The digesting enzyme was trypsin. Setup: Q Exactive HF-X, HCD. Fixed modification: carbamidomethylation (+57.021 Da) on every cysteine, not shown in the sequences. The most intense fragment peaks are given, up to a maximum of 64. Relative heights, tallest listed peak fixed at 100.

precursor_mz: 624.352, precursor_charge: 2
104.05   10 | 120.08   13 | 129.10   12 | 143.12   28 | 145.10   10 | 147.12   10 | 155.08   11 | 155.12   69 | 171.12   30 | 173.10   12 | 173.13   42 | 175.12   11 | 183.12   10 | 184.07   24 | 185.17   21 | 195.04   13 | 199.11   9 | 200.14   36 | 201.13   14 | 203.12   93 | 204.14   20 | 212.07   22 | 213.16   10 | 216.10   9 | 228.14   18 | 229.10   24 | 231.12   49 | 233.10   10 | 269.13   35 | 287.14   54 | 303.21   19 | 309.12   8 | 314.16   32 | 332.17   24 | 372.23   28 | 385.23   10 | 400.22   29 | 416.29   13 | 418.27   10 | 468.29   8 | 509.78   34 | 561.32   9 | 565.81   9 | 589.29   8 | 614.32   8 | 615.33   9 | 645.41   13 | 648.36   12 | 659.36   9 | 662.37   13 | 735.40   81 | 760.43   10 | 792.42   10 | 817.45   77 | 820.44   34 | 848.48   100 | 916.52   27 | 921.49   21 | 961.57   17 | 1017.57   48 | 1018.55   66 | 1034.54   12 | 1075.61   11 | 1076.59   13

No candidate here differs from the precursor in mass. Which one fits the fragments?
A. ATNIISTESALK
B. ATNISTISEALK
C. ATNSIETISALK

Candidate A: ATNIISTESALK.

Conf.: 90%
Assignments:
147.12 y1
418.27 y4
648.36 y6
735.40 y7
848.48 y8
961.57 y9
1075.61 y10
173.10 b2
287.14 b3
400.22 b4
129.10 y1-H2O
155.08 b2-H2O
269.13 b3-H2O
145.10 a2
372.23 a4
Likely also present: NNPTGTTSWLR, 2+, precursor 623.82. Ions: y1 175.12, b2 229.10, y4 561.32, y5 662.37, y7 820.44, y8 921.49